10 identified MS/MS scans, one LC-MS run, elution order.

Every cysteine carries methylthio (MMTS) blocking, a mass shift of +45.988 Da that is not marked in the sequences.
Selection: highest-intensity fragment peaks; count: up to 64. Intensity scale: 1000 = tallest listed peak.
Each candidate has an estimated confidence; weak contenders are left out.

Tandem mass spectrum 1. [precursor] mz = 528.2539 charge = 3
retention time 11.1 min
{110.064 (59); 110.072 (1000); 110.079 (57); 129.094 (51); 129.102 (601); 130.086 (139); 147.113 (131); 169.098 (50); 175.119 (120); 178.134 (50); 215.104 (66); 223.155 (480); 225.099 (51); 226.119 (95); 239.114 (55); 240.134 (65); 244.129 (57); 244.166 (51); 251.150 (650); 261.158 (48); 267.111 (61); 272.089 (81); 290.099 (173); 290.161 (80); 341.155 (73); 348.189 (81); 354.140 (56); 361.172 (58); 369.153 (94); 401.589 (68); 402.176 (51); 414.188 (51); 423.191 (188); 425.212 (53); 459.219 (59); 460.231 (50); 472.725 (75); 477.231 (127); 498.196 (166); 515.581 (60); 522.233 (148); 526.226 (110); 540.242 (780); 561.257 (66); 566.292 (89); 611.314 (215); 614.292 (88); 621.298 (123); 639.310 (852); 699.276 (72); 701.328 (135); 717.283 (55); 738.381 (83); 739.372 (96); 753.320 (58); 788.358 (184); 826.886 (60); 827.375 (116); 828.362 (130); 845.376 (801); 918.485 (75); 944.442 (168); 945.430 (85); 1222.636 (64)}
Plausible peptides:
1. HLSSDVVGSSHESNK - 99%
Peak identities: y1 147.113; y2 261.158; y3 348.189; y4 477.231; y5 614.292; y6 701.328; y7 788.358; y8 845.376; y8++ 423.191; y9 944.442; y9++ 472.725; b2 251.150; b4 425.212; b5 540.242; b6 639.310; b7 738.381; y1-H2O 129.102; y1-NH3 130.086; y2-NH3 244.129; y4-H2O 459.219; y8-H2O 827.375; y8-H2O++ 414.188; b5-H2O 522.233; b6-H2O 621.298; a2 223.155; a6 611.314; int DV 215.104; int SH 225.099; int HE-CO 239.114; int HE 267.111; int SSD-H2O 272.089; int SSD 290.099; int SHE 354.140; int GSSH 369.153; Imm-H 110.072

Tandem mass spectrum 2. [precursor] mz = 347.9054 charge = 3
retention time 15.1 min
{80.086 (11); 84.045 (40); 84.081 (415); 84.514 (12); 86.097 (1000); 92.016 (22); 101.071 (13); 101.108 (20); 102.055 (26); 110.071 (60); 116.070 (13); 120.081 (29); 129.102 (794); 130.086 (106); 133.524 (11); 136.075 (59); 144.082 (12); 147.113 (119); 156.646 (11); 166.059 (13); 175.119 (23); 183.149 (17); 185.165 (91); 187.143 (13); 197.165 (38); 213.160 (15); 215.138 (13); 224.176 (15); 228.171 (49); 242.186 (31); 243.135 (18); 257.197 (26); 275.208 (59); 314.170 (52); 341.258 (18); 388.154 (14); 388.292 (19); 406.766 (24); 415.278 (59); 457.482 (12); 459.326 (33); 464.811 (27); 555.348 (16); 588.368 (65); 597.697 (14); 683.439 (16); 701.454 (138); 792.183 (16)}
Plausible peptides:
1. IVKIEAIKK - 99%
Peak identities: y1 147.113; y2 275.208; y3 388.292; y4 459.326; y5 588.368; y6 701.454; y7++ 415.278; y8++ 464.811; b2 213.160; b3 341.258; y1-H2O 129.102; y1-NH3 130.086; y2-H2O 257.197; y6-H2O 683.439; y7-NH3++ 406.766; a2 185.165; int IE-CO 215.138; int VK 228.171; int KI 242.186; int IE 243.135; int IEA 314.170; Imm-E-H2O 84.045; Imm-K-NH3 84.081; Imm-L/I 86.097; Imm-K 101.108; Imm-E 102.055

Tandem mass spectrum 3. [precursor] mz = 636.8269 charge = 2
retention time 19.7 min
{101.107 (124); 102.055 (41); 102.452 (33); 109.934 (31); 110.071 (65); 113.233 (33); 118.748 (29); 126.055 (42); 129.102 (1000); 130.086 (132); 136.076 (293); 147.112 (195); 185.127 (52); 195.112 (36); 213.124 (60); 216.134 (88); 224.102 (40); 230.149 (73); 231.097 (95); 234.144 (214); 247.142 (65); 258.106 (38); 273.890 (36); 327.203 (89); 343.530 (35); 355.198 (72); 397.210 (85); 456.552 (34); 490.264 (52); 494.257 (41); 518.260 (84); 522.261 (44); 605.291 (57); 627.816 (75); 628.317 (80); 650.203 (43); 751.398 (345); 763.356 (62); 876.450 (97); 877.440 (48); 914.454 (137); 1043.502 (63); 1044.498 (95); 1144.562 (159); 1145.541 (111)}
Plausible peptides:
1. KTPTPTPSNDSK - 90%
Peak identities: y1 147.112; y2 234.144; y10 1043.502; y10++ 522.261; y11 1144.562; b2 230.149; b3 327.203; y1-H2O 129.102; y1-NH3 130.086; y2-H2O 216.134; b2-NH3 213.124; b8-NH3++ 397.210; a1 101.107; prec-H2O++ 627.816; prec-NH3++ 628.317; int PTPTP 494.257

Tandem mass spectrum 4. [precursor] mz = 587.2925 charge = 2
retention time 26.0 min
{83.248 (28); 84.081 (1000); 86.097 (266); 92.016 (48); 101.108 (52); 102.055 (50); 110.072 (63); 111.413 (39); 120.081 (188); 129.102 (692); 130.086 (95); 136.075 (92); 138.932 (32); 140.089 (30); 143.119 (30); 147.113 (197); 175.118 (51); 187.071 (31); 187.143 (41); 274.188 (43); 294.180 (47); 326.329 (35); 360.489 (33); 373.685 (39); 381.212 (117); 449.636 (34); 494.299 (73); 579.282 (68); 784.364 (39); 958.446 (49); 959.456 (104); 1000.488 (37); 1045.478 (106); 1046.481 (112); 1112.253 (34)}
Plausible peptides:
1. KSGEYDISFK - 99%
Peak identities: y1 147.113; y2 294.180; y3 381.212; y4 494.299; y8 958.446; y9 1045.478; y1-H2O 129.102; y1-NH3 130.086; a1 101.108; Imm-K-NH3 84.081; Imm-L/I 86.097; Imm-E 102.055; Imm-F 120.081; Imm-Y 136.075; y9 isotope 1046.481

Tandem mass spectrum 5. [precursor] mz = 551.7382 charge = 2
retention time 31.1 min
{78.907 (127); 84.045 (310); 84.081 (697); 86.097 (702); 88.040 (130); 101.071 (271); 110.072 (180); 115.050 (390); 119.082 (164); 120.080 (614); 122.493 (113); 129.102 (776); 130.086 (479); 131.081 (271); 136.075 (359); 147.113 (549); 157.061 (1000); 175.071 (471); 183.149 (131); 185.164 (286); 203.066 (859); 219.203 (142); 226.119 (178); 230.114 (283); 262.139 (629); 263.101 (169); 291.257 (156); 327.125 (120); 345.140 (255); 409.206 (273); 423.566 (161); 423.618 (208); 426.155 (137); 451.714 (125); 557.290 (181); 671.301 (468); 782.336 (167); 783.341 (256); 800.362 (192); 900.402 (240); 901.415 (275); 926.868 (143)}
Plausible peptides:
1. SDTQDFFDK - 99%
Peak identities: y1 147.113; y2 262.139; y3 409.206; y5 671.301; y7 900.402; b2 203.066; y1-H2O 129.102; y1-NH3 130.086; y6-NH3 782.336; a2 175.071; int DTQ 345.140; Imm-Q-NH3 84.045; Imm-K-NH3 84.081; Imm-D 88.040; Imm-Q 101.071; Imm-F 120.080

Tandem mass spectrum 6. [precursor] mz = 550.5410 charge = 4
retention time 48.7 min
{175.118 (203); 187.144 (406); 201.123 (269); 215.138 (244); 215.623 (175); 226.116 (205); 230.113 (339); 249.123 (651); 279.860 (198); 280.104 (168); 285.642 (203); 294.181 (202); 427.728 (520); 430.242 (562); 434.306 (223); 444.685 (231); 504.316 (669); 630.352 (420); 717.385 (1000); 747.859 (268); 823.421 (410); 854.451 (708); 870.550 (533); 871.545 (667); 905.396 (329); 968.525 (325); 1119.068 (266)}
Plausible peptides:
1. IDKGFNDDITLLHSSLPASR - 90%
Peak identities: y1 175.118; y4 430.242; y4++ 215.623; y6 630.352; y7 717.385; y8 854.451; y8++ 427.728; b8 905.396; b8-NH3++ 444.685; a2 201.123; int IT-CO 187.144; int IT 215.138

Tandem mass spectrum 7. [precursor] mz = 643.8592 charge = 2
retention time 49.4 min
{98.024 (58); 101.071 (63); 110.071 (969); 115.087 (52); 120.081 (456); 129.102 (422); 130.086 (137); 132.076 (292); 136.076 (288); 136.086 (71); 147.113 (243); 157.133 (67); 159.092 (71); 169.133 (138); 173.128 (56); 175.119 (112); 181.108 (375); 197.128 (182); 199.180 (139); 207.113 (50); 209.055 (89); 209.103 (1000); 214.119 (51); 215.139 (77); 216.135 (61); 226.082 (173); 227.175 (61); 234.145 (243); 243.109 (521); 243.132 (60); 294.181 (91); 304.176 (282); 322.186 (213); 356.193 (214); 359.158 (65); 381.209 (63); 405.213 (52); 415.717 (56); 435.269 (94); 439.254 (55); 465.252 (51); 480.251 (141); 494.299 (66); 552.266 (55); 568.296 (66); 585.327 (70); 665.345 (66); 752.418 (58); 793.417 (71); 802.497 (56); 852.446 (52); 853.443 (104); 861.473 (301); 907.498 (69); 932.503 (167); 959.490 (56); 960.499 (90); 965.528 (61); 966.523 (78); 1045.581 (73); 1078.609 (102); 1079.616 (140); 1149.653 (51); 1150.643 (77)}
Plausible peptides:
1. HAIITAADLFSK - 99%
Peak identities: y1 147.113; y2 234.145; y3 381.209; y4 494.299; y8 852.446; y9 965.528; y10 1078.609; y11 1149.653; b2 209.103; b3 322.186; b4 435.269; b6++ 304.176; b8 793.417; y1-H2O 129.102; y1-NH3 130.086; y2-H2O 216.135; a2 181.108; int IT-H2O 197.128; int II-CO 199.180; int IT 215.139; int II 227.175; int TAAD 359.158; Imm-H 110.071; Imm-F 120.081

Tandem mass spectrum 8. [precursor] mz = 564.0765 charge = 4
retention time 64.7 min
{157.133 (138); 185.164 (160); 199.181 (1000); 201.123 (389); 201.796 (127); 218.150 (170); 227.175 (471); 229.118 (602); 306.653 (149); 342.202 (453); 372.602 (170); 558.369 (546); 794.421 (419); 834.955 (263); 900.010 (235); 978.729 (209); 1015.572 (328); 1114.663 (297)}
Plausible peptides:
1. ILIDLVNDDKVQDTLAALRK - 90%
Peak identities: y5 558.369; y9 1015.572; y10 1114.663; y16++ 900.010; b2 227.175; y15-NH3++ 834.955; a2 199.181; int ID-CO 201.123; int ID 229.118; int LID 342.202

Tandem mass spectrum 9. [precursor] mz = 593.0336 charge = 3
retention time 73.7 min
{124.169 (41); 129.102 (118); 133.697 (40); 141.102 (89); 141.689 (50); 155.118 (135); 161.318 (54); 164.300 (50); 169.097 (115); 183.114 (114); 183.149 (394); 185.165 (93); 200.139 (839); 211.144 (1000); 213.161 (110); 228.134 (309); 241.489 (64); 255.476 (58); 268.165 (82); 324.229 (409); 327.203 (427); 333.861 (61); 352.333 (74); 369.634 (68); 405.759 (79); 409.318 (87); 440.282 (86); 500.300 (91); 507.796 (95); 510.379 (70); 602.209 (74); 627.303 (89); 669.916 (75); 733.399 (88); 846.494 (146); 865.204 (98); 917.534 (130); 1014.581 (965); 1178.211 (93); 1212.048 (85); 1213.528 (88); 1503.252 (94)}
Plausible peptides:
1. NLVLPLIPALTEDLKK - 90%
Peak identities: y7 846.494; y8 917.534; y9 1014.581; y9++ 507.796; b2 228.134; b3 327.203; b4 440.282; y1-H2O 129.102; a2 200.139; int PA-CO 141.102; int PA 169.097; int LP-CO 183.149; int LV-CO 185.165; int LP 211.144; int LV 213.161; int LPL 324.229

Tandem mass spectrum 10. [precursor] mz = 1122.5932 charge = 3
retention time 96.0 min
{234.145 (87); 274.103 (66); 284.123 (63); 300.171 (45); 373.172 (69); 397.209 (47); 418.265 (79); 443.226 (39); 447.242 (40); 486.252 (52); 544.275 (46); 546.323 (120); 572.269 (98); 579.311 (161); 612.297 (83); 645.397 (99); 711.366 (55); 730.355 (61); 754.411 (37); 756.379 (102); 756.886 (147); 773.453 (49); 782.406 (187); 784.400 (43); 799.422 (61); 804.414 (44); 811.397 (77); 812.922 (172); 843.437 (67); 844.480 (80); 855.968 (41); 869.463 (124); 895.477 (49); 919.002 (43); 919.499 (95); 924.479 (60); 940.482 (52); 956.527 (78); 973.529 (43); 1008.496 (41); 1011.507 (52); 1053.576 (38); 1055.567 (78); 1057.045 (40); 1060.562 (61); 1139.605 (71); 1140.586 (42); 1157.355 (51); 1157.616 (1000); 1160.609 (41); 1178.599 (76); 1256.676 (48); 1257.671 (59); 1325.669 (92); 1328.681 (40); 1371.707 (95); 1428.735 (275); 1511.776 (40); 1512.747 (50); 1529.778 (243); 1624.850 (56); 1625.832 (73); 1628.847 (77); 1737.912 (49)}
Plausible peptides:
1. AKGGEEPLPEGLFWLLVTGDVPSEAQVQALSK - 99%
Peak identities: y2 234.145; y4 418.265; y5 546.323; y6 645.397; y7 773.453; y8 844.480; y9 973.529; y10 1060.562; y11 1157.616; y11++ 579.311; y12 1256.676; y13 1371.707; y14 1428.735; y15 1529.778; y16 1628.847; b5 443.226; b6 572.269; b8 782.406; b10 1008.496; b12 1178.599; b13 1325.669; b14++ 756.379; b15 1624.850; b15++ 812.922; b16 1737.912; b16++ 869.463; b17++ 919.002; y11-H2O 1139.605; y11-NH3 1140.586; y15-NH3 1512.747; y15-NH3++ 756.886; y18-NH3++ 919.499; b12-H2O 1160.609; b15-NH3++ 804.414; a6 544.275; a8 754.411; int TGD 274.103; int PEG 284.123; int WL 300.171; int VTGD 373.172; int LPEG 397.209; int LFW 447.242; int PSEAQV 612.297; int PEGLFW 730.355; y12 isotope 1257.671

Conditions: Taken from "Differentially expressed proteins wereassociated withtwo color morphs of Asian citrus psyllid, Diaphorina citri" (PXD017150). The sample was prepared from Diaphorina citri. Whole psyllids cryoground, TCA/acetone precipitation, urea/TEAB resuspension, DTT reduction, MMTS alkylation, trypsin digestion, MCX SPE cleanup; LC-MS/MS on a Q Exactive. The protein sample was treated with trypsin for digestion. MS/MS acquired on Q Exactive.